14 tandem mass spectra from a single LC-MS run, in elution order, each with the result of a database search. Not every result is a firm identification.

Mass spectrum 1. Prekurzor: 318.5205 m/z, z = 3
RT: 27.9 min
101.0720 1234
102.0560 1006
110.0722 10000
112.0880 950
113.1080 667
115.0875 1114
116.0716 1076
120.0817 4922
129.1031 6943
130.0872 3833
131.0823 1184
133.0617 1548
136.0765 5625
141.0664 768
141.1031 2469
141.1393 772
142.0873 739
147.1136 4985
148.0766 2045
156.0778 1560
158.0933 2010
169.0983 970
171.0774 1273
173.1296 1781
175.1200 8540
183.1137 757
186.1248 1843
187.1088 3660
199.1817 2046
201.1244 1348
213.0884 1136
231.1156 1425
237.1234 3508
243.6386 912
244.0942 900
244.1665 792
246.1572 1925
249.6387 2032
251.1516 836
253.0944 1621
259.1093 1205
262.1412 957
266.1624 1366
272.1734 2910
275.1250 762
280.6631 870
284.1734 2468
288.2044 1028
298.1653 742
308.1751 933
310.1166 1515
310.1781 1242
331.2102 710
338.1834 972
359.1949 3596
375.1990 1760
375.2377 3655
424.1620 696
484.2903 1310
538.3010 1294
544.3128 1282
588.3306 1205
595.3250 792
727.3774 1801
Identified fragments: 147.1136 -> y1; 284.1734 -> y2; 484.2903 -> y4; 727.3774 -> y6; 129.1031 -> y1-18; 130.0872 -> y1-17; 266.1624 -> y2-18; 595.3250 -> y5-17; 298.1653 -> y5-17(2+); 199.1817 -> a2; 338.1834 -> SLH internal; 101.0720 -> Q immonium; 110.0722 -> H immonium
Possible sequences:
1) LIDQSLHK, leaning

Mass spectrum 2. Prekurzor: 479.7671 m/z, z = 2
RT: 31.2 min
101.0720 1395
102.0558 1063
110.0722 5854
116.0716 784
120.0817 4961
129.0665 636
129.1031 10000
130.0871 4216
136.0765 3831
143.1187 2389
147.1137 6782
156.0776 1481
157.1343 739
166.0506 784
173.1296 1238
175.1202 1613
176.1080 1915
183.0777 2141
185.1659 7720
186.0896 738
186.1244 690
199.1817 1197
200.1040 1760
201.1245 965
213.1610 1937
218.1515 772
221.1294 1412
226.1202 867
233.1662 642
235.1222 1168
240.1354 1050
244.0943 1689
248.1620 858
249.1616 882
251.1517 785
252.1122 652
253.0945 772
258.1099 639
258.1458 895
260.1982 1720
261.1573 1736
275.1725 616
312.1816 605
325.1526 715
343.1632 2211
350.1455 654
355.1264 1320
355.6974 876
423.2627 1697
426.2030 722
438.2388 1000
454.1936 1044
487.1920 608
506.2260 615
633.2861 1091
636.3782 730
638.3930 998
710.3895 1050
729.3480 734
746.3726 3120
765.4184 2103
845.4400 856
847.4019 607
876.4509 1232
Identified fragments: 147.1137 -> y1; 275.1725 -> y2; 633.2861 -> y5; 746.3726 -> y6; 845.4400 -> y7; 213.1610 -> b2; 129.1031 -> y1-18; 130.0871 -> y1-17; 258.1458 -> y2-17; 729.3480 -> y6-17; 423.2627 -> b4-17; 185.1659 -> a2; 343.1632 -> IND internal; 101.0720 -> Q immonium; 102.0558 -> E immonium
Possible sequences:
1) LVINDEQK, fairly confident

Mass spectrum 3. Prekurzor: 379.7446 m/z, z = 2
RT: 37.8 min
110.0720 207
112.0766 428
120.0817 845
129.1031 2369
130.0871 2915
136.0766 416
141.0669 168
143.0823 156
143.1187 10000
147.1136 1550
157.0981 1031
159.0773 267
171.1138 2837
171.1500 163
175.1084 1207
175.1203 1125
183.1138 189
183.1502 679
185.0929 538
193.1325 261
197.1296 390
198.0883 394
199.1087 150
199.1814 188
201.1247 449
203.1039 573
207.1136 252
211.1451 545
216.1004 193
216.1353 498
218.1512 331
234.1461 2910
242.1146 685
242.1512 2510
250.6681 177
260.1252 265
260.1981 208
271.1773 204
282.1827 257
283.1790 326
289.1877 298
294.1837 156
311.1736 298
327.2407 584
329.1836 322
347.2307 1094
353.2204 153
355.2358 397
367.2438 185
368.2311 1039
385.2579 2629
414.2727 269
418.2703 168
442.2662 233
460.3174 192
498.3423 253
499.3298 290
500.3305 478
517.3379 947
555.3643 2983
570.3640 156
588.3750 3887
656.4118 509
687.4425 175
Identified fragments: 147.1136 -> y1; 234.1461 -> y2; 347.2307 -> y3; 460.3174 -> y4; 517.3379 -> y5; 588.3750 -> y6; 687.4425 -> y7; 171.1138 -> b2; 242.1512 -> b3; 129.1031 -> y1-18; 130.0871 -> y1-17; 216.1353 -> y2-18; 499.3298 -> y5-18; 570.3640 -> y6-18; 143.1187 -> a2; 183.1138 -> IS-18 internal; 201.1247 -> IS internal; 355.2358 -> AGLI internal
Possible sequences:
1) AVAGLISK, confident
Likely interfering peptide: TTGIPLR (2+), giving 175.1203 -> y1; 203.1039 -> b2; 260.1252 -> b3; 385.2579 -> y3; 498.3423 -> y4; 555.3643 -> y5; 656.4118 -> y6

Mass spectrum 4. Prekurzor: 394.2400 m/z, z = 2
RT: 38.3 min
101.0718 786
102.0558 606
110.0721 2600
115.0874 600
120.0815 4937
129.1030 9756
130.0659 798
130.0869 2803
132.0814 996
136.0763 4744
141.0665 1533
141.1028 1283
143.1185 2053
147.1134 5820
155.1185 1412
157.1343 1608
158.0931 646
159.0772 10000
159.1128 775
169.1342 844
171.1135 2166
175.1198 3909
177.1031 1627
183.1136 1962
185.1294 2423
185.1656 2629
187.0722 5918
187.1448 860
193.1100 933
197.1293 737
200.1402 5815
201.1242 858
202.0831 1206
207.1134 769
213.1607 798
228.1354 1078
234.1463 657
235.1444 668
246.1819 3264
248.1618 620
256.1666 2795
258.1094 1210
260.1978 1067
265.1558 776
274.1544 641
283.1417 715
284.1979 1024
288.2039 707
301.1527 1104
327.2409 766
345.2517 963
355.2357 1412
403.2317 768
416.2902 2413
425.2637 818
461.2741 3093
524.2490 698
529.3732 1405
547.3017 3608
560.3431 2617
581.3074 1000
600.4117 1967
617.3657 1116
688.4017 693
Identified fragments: 175.1198 -> y1; 403.2317 -> y3; 617.3657 -> y5; 688.4017 -> y6; 171.1135 -> b2; 158.0931 -> y1-17; 143.1185 -> a2
Possible sequences:
1) VATLIDR, tentative
2) DAAIAVVK picked at isotope +1, doubtful

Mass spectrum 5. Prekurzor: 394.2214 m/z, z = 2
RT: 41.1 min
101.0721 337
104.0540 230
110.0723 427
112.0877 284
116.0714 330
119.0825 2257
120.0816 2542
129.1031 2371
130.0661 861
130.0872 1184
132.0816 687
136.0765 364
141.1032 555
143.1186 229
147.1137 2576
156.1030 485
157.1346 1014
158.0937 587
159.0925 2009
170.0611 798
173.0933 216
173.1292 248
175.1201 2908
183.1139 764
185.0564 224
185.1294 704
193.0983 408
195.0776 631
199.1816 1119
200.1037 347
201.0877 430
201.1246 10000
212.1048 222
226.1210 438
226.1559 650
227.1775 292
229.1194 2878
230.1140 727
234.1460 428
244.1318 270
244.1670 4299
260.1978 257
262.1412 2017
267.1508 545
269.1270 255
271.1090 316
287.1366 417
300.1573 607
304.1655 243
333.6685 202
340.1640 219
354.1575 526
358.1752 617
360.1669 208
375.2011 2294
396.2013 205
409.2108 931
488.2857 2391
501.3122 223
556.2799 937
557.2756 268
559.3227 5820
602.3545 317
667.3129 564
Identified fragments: 175.1201 -> y1; 304.1655 -> y2; 375.2011 -> y3; 488.2857 -> y4; 559.3227 -> y5; 229.1194 -> b2; 300.1573 -> b3; 158.0937 -> y1-17; 287.1366 -> y2-17; 358.1752 -> y3-17; 201.1246 -> a2; 157.1346 -> LA-28 internal; 173.0933 -> AE-28 internal; 185.1294 -> LA internal; 201.0877 -> AE internal; 112.0877 -> R-17 immonium
Possible sequences:
1) DLAIAER, leaning

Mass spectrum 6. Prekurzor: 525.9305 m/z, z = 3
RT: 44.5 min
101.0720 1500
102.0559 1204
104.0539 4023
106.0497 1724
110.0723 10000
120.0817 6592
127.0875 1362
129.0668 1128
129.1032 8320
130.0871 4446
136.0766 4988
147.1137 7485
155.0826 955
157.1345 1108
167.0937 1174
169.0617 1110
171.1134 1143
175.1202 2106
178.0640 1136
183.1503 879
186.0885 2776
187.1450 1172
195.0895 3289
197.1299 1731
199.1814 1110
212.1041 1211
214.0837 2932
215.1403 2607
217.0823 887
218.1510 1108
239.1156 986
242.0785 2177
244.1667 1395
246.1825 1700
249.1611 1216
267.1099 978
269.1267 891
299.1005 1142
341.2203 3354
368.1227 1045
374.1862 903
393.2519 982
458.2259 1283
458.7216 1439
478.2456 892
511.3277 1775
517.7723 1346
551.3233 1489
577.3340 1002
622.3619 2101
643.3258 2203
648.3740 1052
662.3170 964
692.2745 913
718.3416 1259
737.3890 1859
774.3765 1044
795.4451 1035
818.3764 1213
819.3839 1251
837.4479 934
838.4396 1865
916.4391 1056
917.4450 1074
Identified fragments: 147.1137 -> y1; 511.3277 -> y5; 648.3740 -> y6; 267.1099 -> b2; 129.1032 -> y1-18; 130.0871 -> y1-17; 239.1156 -> a2; 102.0559 -> E immonium; 110.0723 -> H immonium; 120.0817 -> F immonium; 136.0766 -> Y immonium
Possible sequences:
1) HEFYHDVHPPLGK, doubtful

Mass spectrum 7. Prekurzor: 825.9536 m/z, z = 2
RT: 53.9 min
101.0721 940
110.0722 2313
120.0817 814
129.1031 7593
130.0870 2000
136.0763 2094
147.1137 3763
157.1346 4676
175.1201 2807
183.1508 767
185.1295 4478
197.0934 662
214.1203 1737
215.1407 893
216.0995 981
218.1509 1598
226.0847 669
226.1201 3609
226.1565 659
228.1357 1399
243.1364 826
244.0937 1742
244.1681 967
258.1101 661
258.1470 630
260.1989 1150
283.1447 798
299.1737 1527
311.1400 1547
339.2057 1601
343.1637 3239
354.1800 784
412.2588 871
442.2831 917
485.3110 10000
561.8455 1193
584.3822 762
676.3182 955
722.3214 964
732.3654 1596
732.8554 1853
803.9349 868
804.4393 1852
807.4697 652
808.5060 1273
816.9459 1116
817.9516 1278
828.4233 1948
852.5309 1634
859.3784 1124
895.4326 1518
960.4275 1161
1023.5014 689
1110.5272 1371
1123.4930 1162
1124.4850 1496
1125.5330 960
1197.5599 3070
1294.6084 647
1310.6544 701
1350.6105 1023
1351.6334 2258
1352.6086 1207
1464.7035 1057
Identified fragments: no ion series assigned
Possible sequences: no peptide assigned

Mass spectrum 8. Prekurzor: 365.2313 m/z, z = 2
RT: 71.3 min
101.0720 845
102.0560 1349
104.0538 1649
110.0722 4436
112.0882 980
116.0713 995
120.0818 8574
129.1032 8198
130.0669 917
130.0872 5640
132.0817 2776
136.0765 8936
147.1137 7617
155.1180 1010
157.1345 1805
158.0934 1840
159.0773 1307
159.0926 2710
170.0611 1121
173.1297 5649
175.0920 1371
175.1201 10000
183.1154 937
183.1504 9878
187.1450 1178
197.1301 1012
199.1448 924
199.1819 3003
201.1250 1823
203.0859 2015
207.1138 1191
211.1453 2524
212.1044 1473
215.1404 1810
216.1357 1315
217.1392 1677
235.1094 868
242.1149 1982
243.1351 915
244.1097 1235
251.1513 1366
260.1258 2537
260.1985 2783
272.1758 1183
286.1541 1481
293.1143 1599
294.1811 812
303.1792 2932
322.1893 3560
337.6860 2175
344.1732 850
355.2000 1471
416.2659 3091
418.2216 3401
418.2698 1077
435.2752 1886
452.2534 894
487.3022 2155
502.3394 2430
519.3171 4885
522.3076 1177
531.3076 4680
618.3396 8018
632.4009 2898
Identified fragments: no ion series assigned
Possible sequences: no confident match

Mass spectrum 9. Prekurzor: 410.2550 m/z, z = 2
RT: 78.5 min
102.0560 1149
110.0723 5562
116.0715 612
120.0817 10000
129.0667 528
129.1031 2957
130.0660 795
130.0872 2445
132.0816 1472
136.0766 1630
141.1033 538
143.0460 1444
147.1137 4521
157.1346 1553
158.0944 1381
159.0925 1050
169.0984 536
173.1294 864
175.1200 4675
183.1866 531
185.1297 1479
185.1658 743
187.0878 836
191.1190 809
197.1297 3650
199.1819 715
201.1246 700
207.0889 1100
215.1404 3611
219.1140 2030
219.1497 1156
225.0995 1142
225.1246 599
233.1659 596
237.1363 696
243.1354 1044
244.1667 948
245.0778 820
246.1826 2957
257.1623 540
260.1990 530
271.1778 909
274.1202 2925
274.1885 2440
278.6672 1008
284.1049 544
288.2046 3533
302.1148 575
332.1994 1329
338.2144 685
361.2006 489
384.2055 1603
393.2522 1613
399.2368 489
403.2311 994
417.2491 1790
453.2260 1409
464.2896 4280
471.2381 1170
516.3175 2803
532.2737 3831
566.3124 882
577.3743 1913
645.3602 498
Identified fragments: 147.1137 -> y1; 246.1826 -> y2; 393.2522 -> y3; 464.2896 -> y4; 577.3743 -> y5; 243.1354 -> b2; 129.1031 -> y1-18; 130.0872 -> y1-17; 225.1246 -> b2-18; 102.0560 -> a1; 215.1404 -> a2; 332.1994 -> IAF internal; 120.0817 -> F immonium
Possible sequences:
1) ELIAFVK, fairly confident

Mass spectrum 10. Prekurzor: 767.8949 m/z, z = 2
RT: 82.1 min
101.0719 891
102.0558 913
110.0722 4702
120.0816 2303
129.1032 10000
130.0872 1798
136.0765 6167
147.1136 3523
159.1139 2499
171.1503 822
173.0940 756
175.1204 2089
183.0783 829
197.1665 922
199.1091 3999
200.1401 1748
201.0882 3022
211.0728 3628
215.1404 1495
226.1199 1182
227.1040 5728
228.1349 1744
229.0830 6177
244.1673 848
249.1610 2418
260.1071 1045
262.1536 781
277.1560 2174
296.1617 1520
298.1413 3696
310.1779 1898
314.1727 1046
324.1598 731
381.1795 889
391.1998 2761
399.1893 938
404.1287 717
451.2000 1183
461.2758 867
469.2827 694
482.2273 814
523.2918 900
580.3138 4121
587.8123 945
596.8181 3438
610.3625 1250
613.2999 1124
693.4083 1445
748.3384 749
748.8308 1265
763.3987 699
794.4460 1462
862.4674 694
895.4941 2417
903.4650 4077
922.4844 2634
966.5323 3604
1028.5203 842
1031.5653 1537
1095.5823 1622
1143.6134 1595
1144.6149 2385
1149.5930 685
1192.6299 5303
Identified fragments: no ion series assigned
Possible sequences: no reliable match

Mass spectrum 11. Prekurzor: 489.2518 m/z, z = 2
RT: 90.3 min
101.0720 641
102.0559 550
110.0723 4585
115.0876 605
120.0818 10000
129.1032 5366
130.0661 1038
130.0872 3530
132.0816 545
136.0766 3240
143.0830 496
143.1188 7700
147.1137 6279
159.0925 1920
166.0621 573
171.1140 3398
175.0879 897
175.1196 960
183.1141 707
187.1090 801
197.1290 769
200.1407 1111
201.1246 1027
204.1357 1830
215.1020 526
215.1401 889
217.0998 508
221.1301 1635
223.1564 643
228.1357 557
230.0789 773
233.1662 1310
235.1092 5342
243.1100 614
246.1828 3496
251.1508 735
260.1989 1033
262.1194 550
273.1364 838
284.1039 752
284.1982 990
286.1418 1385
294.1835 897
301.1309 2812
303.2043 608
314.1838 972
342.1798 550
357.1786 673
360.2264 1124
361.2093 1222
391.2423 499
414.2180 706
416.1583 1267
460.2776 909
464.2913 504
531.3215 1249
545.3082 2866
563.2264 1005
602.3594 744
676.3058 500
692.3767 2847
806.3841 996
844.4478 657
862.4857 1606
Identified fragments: no ion series assigned
Possible sequences: no peptide assigned

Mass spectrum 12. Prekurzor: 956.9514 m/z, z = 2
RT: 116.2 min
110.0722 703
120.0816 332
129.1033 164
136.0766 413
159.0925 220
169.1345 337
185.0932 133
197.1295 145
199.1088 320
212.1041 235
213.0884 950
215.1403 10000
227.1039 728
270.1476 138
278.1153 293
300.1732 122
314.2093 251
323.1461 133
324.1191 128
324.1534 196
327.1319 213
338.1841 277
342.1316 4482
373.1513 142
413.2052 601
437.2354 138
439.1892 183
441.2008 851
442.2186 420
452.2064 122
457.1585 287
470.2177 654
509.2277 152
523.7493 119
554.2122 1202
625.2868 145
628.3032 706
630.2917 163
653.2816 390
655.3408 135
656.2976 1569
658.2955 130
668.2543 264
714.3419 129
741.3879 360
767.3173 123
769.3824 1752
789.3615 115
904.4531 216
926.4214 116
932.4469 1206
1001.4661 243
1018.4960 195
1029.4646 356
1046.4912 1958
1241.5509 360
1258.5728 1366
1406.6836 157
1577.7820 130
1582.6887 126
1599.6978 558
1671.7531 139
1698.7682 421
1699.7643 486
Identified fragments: no ion series assigned
Possible sequences: no confident match

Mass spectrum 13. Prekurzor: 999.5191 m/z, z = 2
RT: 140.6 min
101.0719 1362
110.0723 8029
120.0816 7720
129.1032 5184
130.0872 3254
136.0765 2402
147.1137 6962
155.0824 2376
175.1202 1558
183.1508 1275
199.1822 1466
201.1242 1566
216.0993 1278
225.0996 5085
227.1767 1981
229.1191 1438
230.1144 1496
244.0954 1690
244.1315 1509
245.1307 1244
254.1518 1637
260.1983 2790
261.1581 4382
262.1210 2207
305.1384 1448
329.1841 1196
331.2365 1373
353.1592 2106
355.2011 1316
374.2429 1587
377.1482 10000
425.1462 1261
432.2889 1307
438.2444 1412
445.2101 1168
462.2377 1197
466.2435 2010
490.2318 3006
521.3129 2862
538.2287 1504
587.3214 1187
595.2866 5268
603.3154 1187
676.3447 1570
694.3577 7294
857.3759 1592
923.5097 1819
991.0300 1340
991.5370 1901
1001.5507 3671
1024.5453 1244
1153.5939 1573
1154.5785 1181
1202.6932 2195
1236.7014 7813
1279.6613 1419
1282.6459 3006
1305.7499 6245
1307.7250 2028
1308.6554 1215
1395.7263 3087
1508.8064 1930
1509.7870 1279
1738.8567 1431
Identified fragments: no ion series assigned
Possible sequences: not identified

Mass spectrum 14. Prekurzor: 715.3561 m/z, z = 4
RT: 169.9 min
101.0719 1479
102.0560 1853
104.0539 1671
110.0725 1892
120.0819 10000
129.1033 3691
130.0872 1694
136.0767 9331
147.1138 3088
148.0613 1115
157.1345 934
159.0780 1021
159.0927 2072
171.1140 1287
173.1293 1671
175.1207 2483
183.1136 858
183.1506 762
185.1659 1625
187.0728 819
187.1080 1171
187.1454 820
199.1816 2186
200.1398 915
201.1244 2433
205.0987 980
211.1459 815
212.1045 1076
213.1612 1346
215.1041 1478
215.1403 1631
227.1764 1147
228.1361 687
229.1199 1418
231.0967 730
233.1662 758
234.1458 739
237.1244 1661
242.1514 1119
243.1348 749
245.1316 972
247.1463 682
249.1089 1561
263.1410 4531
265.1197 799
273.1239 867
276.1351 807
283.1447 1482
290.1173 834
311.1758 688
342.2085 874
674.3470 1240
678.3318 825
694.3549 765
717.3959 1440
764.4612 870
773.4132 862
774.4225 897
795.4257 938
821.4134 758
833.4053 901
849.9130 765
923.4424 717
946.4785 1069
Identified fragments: no ion series assigned
Possible sequences: unassigned

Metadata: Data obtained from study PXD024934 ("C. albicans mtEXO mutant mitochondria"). The sample comes from Candida albicans. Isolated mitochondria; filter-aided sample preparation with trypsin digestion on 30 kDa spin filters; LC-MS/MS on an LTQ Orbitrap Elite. Conditions of this sample: material: isolated mitochondria; extract: FASP trypsin digest. The protease here was trypsin. These are HCD spectra acquired on LTQ Orbitrap Elite.